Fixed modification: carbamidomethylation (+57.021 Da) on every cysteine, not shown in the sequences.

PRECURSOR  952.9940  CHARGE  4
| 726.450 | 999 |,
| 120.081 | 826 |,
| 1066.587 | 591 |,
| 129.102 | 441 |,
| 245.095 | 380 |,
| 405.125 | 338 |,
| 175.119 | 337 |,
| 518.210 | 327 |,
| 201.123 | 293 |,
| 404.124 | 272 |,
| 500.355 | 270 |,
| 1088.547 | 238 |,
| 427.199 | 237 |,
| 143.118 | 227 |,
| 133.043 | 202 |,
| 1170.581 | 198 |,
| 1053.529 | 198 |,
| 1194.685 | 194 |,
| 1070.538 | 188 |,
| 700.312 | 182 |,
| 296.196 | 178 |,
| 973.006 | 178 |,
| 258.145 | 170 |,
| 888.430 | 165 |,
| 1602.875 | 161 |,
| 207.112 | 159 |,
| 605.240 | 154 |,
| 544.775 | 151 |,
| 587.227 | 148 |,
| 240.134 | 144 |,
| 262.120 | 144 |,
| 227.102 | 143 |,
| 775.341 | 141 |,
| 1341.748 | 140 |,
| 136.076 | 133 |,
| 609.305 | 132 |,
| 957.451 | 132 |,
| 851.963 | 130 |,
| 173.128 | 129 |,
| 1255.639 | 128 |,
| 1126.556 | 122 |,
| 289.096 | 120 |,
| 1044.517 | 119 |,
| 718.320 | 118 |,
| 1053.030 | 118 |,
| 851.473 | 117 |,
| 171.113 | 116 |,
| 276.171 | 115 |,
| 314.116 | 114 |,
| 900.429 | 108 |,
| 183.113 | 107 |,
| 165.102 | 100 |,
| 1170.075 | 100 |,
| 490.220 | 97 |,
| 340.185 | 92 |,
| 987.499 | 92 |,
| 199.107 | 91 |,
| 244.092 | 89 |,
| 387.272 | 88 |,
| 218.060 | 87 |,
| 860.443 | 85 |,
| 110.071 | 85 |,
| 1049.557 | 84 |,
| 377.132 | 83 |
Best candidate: ISIPM[Oxidation]CLSLGLVGLSFCGADVGGFFKNPEPELLVR
P(correct): 0.90
Could also be: nothing close
Calculated monoisotopic mass: 3807.9402 Da
Precursor mass error: +1.8 ppm
Matched intensity: 78%
Backbone bonds with an ion: 16 of 34
Annotation:
| 726.450 | 999 | y6,
| 120.081 | 826 | imm. F,
| 1066.587 | 591 | y9,
| 129.102 | 441 | ?,
| 245.095 | 380 | internal-PM[Oxidation],
| 405.125 | 338 | internal-PM[Oxidation]C,
| 175.119 | 337 | y1,
| 518.210 | 327 | internal-IPM[Oxidation]C,
| 201.123 | 293 | b2,
| 404.124 | 272 | internal-CGAD,
| 500.355 | 270 | y4,
| 1088.547 | 238 | b10,
| 427.199 | 237 | ?,
| 143.118 | 227 | internal-LG-CO,
| 133.043 | 202 | imm. C(cam),
| 1170.581 | 198 | y21²⁺ iso1,
| 1053.529 | 198 | y19²⁺ iso1,
| 1194.685 | 194 | y10,
| 1070.538 | 188 | b10-H2O,
| 700.312 | 182 | b6-H2O,
| 296.196 | 178 | b3-H2O,
| 973.006 | 178 | y18²⁺,
| 258.145 | 170 | internal-SLG,
| 888.430 | 165 | ?,
| 1602.875 | 161 | y14,
| 207.112 | 159 | ?,
| 605.240 | 154 | internal-PM[Oxidation]CLS,
| 544.775 | 151 | ?,
| 587.227 | 148 | ?,
| 240.134 | 144 | internal-SLG-H2O,
| 262.120 | 144 | internal-GGF,
| 227.102 | 143 | internal-PE,
| 775.341 | 141 | ?,
| 1341.748 | 140 | y11,
| 136.076 | 133 | ?,
| 609.305 | 132 | ?,
| 957.451 | 132 | ?,
| 851.963 | 130 | ?,
| 173.128 | 129 | a2,
| 1255.639 | 128 | ?,
| 1126.556 | 122 | y20²⁺,
| 289.096 | 120 | internal-CGA,
| 1044.517 | 119 | y19-NH3²⁺,
| 718.320 | 118 | b6,
| 1053.030 | 118 | y19²⁺,
| 851.473 | 117 | y15²⁺,
| 171.113 | 116 | internal-LG,
| 276.171 | 115 | internal-FK,
| 314.116 | 114 | ?,
| 900.429 | 108 | b8-H2O,
| 183.113 | 107 | b2-H2O,
| 165.102 | 100 | ?,
| 1170.075 | 100 | y21²⁺,
| 490.220 | 97 | ?,
| 340.185 | 92 | internal-PEL,
| 987.499 | 92 | ?,
| 199.107 | 91 | internal-PE-CO,
| 244.092 | 89 | internal-GAD,
| 387.272 | 88 | y3,
| 218.060 | 87 | internal-CG,
| 860.443 | 85 | ?,
| 110.071 | 85 | ?,
| 1049.557 | 84 | y9-NH3,
| 377.132 | 83 | ?

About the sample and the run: Sample source (organism): Homo sapiens. For digestion, trypsin was used. Peptide fragmentation: HCD.